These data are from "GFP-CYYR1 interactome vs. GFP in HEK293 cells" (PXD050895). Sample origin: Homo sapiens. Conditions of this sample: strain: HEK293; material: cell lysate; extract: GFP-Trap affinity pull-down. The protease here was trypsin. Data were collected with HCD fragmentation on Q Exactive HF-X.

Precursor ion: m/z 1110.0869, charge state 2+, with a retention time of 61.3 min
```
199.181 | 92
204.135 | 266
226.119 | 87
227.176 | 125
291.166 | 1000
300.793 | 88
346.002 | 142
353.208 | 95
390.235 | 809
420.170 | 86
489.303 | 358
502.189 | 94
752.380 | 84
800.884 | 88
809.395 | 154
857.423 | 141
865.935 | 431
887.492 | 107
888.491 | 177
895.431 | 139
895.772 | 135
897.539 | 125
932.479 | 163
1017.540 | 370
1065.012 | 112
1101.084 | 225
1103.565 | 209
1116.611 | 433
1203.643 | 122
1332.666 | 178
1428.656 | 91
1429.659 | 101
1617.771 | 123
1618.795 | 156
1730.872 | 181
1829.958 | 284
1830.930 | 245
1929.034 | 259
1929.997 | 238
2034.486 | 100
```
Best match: LLEASRAFEVSENGNLVVSGK (0.99)
Modified residues: none; Calculated mass: 2218.1594 Da; Error: -0.1 ppm; Explained intensity: 76%; Bonds covered: 13 of 20; Protein: Fatty acid synthase (FASN, P49327); Protein positions: 937-957; Organism: Homo sapiens; Stretches of unproven order: A4-F8, N13-G14, G20-K21
Peak identities: 204.135: y2 | 291.166: y3 | 390.235: y4 | 489.303: y5 | 887.492: y9 | 1103.565: y11 | 932.479: y18++ | 227.176: b2 | 888.491: b8 | 1017.540: b9 | 1116.611: b10 | 1203.643: b11 | 1332.666: b12 | 752.380: b14++ | 1617.771: b15 | 809.395: b15++ | 1730.872: b16 | 865.935: b16++ | 1829.958: b17 | 1929.034: b18 | 800.884: b15-NH3++ | 857.423: b16-NH3++ | 199.181: a2 | 1101.084: parent-H2O++